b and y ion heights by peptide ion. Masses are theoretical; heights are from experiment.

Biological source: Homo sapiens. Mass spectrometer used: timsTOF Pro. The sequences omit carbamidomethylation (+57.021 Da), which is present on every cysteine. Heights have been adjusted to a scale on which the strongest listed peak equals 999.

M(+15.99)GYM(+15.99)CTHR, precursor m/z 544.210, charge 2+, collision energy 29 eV
[205.064,988] b2
[312.178,999] y2
[413.226,819] y3
[515.163,629] b4
[573.256,539] y4
[720.292,831] y5
[883.355,842] y6
[913.300,112] b7
[940.376,370] y7

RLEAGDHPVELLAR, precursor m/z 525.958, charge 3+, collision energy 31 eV
[246.156,94] y2
[359.240,207] y3
[390.193,215] b7++
[399.235,104] b3
[399.248,124] y7++
[438.720,112] b8++
[467.777,98] y8++
[470.272,99] b4
[472.324,165] y4
[488.254,413] b9++
[525.291,86] y9++
[527.294,172] b5
[552.775,88] b10++
[601.367,903] y5
[609.317,174] b11++
[642.321,999] b6
[653.841,136] y12++
[700.435,425] y6
[710.383,40] y13++
[779.379,195] b7
[797.488,352] y7
[876.432,109] b8
[934.547,18] y8
[1049.574,147] y9

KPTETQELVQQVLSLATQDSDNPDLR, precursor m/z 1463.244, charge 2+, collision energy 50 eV
[288.203,999] y2
[500.283,696] y4
[614.326,802] y5
[685.352,379] b6
[814.394,711] b7
[816.385,605] y7
[927.478,620] b8
[1160.518,469] y10

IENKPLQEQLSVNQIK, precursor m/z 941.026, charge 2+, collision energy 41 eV
[243.134,781] b2
[357.177,999] b3
[388.255,574] y3
[485.272,609] b4
[502.298,769] y4
[582.325,609] b5
[601.367,448] y5
[688.399,620] y6
[695.409,287] b6
[801.483,126] y7
[823.467,241] b7
[929.541,115] y8
[952.510,264] b8
[1058.584,230] y9
[1080.568,700] b9
[1379.753,655] b12
[1396.779,356] y12
[1493.796,253] b13
[1621.854,138] b14

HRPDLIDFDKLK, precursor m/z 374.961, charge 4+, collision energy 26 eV
[253.627,999] b4++
[260.197,421] y2
[294.167,500] b2
[310.169,464] b5++
[388.292,450] y3
[391.220,414] b3
[424.225,485] b7++
[503.319,257] y4
[506.247,899] b4
[619.320,342] b10++
[619.331,778] b5
[650.387,392] y5
[680.385,178] y11++
[732.415,578] b6
[765.414,243] y6
[847.442,342] b7

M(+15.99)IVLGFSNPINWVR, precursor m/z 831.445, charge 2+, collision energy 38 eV
[261.127,725] b2
[274.187,172] y2
[360.195,999] b3
[460.267,426] y3
[473.279,426] b4
[530.301,350] b5
[574.310,401] y4
[677.369,401] b6
[687.394,223] y5
[764.401,318] b7
[784.446,751] y6
[898.489,299] y7
[975.497,235] b9
[985.521,337] y8
[1132.590,465] y9
[1189.611,458] y10
[1202.624,172] b11
[1302.695,382] y11
[1401.764,172] y12

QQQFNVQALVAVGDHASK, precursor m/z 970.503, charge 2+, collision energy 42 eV
[385.183,426] b3
[442.241,950] y4
[532.251,158] b4
[557.268,646] y5
[614.289,999] y6
[646.294,853] b5
[713.358,889] y7
[745.363,560] b6
[784.395,755] y8
[873.421,536] b7
[883.463,695] y9
[944.458,378] b8
[996.547,122] y10
[1067.584,256] y11
[1156.611,134] b10
[1195.643,658] y12
[1294.711,475] y13
[1683.881,341] y16

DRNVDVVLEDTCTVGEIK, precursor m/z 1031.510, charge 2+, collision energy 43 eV
[260.197,843] y2
[389.239,812] y3
[446.261,718] y4
[485.247,546] b4
[545.329,156] y5
[600.274,812] b5
[699.342,562] b6
[798.410,453] b7
[806.408,500] y7
[907.455,437] y8
[911.495,500] b8
[1022.482,874] y9
[1151.525,172] y10
[1155.564,359] b10
[1256.612,999] b11

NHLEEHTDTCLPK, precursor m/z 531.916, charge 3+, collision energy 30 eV
[244.166,999] y2
[252.109,827] b2
[365.193,159] b3
[380.672,435] b6++
[431.196,349] b7++
[486.234,515] y8++
[488.710,496] b8++
[494.236,355] b4
[517.280,417] y4
[539.233,300] b9++
[550.756,417] y9++
[615.277,693] y10++
[618.328,484] y5
[619.249,67] b10++
[623.278,337] b5
[671.819,368] y11++
[724.317,129] b12++
[733.355,527] y6
[740.348,276] y12++
[760.337,331] b6
[834.403,153] y7
[971.461,411] y8
[1077.460,165] b9

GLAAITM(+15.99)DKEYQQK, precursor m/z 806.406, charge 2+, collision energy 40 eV
[242.150,999] b3
[275.171,626] y2
[313.187,590] b4
[426.271,493] b5
[566.293,277] y4
[695.336,156] y5
[789.381,891] b8
[823.431,626] y6
[938.458,132] y7
[1085.493,662] y8
[1186.541,120] y9